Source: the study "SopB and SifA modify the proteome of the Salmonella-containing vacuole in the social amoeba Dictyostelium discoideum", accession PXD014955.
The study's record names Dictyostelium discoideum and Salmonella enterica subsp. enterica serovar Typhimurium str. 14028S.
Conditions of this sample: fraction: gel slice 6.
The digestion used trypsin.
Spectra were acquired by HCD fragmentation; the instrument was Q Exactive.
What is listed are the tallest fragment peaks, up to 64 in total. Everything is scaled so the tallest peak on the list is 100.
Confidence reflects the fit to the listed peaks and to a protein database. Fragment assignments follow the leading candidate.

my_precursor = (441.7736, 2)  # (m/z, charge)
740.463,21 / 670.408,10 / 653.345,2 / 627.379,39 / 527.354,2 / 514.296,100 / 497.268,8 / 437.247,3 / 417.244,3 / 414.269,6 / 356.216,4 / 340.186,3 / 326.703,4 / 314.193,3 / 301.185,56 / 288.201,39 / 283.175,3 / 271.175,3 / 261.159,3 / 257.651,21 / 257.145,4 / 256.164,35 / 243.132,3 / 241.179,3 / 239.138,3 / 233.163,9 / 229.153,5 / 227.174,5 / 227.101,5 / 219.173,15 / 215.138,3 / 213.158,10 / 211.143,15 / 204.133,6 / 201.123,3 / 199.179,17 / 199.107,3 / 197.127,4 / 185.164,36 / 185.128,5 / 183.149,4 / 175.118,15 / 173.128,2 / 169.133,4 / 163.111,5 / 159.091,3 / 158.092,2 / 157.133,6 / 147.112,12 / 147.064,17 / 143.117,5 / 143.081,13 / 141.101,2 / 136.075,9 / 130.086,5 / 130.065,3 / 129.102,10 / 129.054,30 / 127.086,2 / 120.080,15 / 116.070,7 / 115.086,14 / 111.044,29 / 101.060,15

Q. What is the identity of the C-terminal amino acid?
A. Arginine, i.e. R.

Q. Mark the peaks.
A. y1 +R = 175.118; y2 +I = 288.201; y3 +E = 417.244; y4 +P = 514.296; y4 2+ = 257.651; y5 +L = 627.379; y5 2+ = 314.193; y6 +I = 740.463; b2 +AA = 143.081; b3 +I = 256.164; y1-NH3 = 158.092; y2-NH3 = 271.175; y4-NH3 = 497.268; a2 = 115.086; int AI-CO = 157.133; int LP-CO = 183.149; int AI = 185.128; int PE-CO = 199.107; int IL-CO = 199.179; int LP = 211.143; int EI-CO = 215.138; int PE = 227.101; int IL = 227.174; int EI = 243.132; int LPE = 340.186

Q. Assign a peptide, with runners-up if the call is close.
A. AAILPEIR
Certainty: 0.99

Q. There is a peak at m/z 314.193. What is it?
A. m/z 314.193 is assigned as y5 2+, that is, the last 5 residues (LPEIR), charge 2+.

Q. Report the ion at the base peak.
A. Ion y4 is the peak at m/z 514.296: the last 4 residues (PEIR), charge 1+.